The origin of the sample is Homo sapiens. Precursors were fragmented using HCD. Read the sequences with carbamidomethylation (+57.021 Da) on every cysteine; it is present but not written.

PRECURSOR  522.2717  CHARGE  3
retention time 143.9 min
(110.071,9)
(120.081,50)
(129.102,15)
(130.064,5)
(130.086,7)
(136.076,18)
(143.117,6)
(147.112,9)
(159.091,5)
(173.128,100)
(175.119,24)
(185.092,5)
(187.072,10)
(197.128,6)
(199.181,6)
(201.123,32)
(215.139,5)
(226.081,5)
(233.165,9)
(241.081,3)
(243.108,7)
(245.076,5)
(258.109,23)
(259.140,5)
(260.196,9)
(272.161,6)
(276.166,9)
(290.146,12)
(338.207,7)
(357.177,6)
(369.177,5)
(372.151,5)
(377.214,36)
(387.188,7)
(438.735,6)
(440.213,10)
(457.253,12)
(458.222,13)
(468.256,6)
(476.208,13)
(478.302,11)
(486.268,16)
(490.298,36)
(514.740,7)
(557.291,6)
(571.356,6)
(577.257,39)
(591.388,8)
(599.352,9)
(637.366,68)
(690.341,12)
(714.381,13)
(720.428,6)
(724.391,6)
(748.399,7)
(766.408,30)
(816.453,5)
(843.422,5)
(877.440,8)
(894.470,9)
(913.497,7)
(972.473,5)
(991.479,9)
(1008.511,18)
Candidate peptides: {"SLADAVNQEFLTTR": "99%"}
PTMs: none; Formula: C67H109N19O24; Error: +2.5 ppm; Share of listed intensity explained: 63%; Bond coverage: 12 of 13; From protein: Desmin (DES, P17661); Location: 92-105; Taxon: Homo sapiens; Measured neutral mass: 1563.793 Da
Interpreted peaks: 175.12 (y1); 276.17 (y2); 377.21 (y3); 490.30 (y4); 637.37 (y5); 766.41 (y6); 894.47 (y7); 1008.51 (y8); 201.12 (b2); 272.16 (b3); 387.19 (b4); 458.22 (b5); 557.29 (b6); 259.14 (y2-NH3); 748.40 (y6-H2O); 877.44 (y7-NH3); 438.74 (y7-H2O^2); 991.48 (y8-NH3); 369.18 (b4-H2O); 440.21 (b5-H2O); 173.13 (a2); 187.07 (internal AD); 197.13 (internal LT-H2O); 215.14 (internal LT); 243.11 (internal NQ); 258.11 (internal QE); 357.18 (internal ADAV); 372.15 (internal NQE); 120.08 (Imm-F)